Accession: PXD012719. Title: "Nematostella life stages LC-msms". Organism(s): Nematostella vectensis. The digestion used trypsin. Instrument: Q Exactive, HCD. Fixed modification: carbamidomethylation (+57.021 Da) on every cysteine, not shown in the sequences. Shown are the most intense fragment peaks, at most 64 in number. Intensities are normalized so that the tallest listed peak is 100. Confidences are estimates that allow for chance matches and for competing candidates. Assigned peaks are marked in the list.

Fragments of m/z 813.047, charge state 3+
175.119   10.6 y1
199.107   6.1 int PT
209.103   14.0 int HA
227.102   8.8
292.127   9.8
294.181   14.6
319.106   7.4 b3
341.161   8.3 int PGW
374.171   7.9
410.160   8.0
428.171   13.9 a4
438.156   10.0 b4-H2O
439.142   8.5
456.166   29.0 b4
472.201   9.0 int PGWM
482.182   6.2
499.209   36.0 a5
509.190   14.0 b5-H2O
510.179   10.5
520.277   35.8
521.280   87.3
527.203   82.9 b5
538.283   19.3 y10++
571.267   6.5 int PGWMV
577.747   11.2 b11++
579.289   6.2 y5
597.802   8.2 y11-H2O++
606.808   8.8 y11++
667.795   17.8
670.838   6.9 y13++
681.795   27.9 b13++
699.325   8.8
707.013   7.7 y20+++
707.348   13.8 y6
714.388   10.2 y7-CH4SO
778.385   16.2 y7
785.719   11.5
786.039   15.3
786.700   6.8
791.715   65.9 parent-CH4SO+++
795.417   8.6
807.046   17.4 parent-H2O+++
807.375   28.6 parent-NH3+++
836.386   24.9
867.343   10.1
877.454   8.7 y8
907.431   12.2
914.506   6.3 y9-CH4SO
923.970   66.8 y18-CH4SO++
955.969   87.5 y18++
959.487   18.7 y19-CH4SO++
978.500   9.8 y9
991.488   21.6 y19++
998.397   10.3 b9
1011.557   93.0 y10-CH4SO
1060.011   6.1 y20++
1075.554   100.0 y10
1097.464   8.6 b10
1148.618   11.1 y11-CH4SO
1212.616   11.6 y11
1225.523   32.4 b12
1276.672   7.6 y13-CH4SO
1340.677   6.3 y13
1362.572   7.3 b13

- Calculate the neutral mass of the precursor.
  2436.119 Da, the result of (m/z minus 1.00728) times 3.

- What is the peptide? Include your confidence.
  CGTHAPGWMVGAHPTVAQGM[Oxidation]VTR
Conf.: secure, 99%